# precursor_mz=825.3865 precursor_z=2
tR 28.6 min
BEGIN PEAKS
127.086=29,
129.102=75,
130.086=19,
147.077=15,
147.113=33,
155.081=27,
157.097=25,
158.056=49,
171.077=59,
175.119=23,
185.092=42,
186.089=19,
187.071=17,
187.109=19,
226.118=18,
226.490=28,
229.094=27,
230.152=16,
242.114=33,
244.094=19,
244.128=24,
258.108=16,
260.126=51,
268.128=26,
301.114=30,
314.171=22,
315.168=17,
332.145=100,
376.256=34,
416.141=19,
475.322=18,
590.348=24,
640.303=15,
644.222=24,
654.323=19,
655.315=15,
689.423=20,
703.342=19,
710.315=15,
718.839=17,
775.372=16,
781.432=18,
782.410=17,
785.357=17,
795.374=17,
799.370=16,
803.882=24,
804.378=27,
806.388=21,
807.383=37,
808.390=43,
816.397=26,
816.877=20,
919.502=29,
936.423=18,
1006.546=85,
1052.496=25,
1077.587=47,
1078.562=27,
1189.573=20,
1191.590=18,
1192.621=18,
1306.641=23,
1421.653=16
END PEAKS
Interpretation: (+43.01)-GGADDNGSTEIDVTKK
Match confidence: likely
Alternative assignments: nothing close
Precursor neutral mass: 1648.758 Da
Fragment annotation: {"129.102": "y1-H2O+", "130.086": "y1-NH3+", "147.113": "y1+", "158.056": "b2+", "229.094": "b3+", "376.256": "y3+", "475.322": "y4+", "590.348": "y5+", "775.372": "y15++", "816.877": "p-NH3++", "1077.587": "y10+", "1306.641": "y12+", "1421.653": "y13+"}

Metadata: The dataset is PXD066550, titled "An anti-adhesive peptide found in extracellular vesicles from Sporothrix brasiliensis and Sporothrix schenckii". Sample source (organism): Sporothrix sp. The digesting enzyme was trypsin. Note that the data were acquired on Orbitrap Exploris 480 with HCD fragmentation.